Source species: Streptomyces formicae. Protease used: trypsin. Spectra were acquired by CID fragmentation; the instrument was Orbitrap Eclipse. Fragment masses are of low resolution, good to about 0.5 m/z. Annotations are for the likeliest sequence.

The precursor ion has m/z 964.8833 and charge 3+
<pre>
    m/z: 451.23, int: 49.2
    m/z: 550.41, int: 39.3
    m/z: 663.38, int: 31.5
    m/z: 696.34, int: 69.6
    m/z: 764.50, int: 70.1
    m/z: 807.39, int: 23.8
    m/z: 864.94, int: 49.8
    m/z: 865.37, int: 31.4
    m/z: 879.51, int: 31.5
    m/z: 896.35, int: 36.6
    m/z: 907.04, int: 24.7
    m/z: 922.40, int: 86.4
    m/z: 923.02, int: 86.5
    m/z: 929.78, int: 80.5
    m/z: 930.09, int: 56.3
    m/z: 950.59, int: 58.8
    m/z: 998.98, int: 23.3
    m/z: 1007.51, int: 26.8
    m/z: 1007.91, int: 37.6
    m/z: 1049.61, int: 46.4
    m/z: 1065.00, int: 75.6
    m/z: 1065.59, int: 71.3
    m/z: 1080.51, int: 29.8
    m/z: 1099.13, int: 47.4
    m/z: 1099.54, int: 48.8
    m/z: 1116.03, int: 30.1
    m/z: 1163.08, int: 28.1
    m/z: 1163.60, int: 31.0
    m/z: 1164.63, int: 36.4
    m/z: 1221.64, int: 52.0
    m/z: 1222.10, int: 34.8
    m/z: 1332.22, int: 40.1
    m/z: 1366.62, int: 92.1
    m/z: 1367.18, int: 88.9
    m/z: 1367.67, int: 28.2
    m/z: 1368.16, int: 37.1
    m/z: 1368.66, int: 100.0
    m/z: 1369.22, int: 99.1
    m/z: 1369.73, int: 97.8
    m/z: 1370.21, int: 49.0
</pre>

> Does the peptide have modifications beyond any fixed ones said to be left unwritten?
Yes, it has a TMTpro tag on the N-terminus, a TMTpro tag on K9 and a TMTpro tag on K18.

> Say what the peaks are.
- 451.23: y1
- 550.41: y2
- 663.38: y3
- 764.50: y4
- 879.51: y5
- 950.59: y6
- 1049.61: y7
- 1164.63: y8
- 907.04: y11²⁺
- 1099.54: y15²⁺
- 696.34: b3
- 896.35: b5
- 1080.51: b7
- 807.39: b9²⁺
- 864.94: b10²⁺
- 922.40: b11²⁺
- 1007.91: b13²⁺
- 1065.00: b14²⁺
- 1116.03: b15²⁺
- 1221.64: b17²⁺
- 1163.08: b16-H2O²⁺

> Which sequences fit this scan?
(tmtpro)-LYDAEAITK(tmtpro)DDVADTIVK(tmtpro) (0.99)

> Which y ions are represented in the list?
y1, y2, y3, y4, y5, y6, y7, y8, y11 and y15.